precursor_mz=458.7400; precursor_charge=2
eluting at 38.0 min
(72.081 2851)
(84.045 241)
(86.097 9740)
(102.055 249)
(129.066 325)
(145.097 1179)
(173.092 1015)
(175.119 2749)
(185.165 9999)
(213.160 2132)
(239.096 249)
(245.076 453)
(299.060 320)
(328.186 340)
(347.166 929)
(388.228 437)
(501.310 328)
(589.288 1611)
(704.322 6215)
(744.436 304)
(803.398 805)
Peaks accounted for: immonium V = 72.08 | immonium E-H2O = 84.05 | immonium L/I = 86.10 | immonium E = 102.06 | y1 = 175.12 | a2 = 185.17 | b2 = 213.16 | DE internal = 245.08 | b3 = 328.19 | y3 = 347.17 | y5 = 589.29 | y6 = 704.32 | y7 = 803.40
Matches:
1. LVDELGDR [99%]
PTMs: none
Elemental formula: C38H65N11O15
Calculated monoisotopic mass: 915.4662 Da
Error: -0.8 ppm
Observed mass: 915.465 Da
Order not shown by the fragments: E4-L5, G6-D7

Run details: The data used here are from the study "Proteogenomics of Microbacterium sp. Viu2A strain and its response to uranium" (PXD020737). Sample organism: Microbacterium sp. Recorded for this sample: strain: Viu2A. Enzymatic digestion was performed using trypsin. Instrument: Q Exactive HF.